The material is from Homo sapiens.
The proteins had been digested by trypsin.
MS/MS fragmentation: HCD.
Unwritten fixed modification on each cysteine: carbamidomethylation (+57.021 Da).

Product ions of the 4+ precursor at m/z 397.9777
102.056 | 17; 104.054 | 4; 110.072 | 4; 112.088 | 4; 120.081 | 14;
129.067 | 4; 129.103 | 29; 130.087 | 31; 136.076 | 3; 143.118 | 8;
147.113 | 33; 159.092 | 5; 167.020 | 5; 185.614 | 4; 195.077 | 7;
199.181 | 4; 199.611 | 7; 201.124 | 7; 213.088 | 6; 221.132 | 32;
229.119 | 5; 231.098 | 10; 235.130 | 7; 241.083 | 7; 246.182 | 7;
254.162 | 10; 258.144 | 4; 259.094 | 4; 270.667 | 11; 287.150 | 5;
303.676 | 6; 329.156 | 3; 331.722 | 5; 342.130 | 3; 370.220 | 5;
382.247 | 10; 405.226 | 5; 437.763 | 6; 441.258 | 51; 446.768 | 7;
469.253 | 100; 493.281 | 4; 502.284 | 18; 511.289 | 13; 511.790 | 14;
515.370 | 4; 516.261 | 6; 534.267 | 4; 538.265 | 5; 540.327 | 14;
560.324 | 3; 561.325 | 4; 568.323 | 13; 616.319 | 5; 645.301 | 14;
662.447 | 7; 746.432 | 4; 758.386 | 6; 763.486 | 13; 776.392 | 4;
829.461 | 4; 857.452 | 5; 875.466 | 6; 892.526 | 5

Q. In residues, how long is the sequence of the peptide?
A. Peptide length = 14 residues.

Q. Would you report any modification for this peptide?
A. None.

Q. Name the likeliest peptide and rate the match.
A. PRSGAVEETFRIVK [confident, 99%]

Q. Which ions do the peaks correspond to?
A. 102.056: immonium E, 112.088: immonium R-NH3, 120.081: immonium F, 129.067: internal GA, 129.103: y1-H2O, 130.087: y1-NH3, 147.113: y1, 199.611: b4^2+, 201.124: internal VE-CO, 213.088: internal ET-H2O, 229.119: internal VE, 231.098: internal ET, 235.130: b5^2+, 241.083: internal EE-H2O, 246.182: y2, 254.162: b2, 259.094: internal EE, 331.722: y5^2+, 382.247: y6^2+, 405.226: internal TFR, 437.763: y7-H2O^2+, 441.258: a5, 446.768: y7^2+, 469.253: b5, 502.284: y8-H2O^2+, 511.289: y8^2+, 511.790: y8^2+ isotope, 515.370: y4, 534.267: internal ETFR, 540.327: a6, 568.323: b6, 763.486: y6, 892.526: y7

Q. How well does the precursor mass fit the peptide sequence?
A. The expected m/z is 397.9756, making the error +5.3 ppm.

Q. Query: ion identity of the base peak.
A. m/z 469.253 is b5: the first 5 residues (PRSGA), charge 1+.

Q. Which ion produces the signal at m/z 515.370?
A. The peak at m/z 515.370 belongs to y4, i.e. the last 4 residues (RIVK), charge 1+.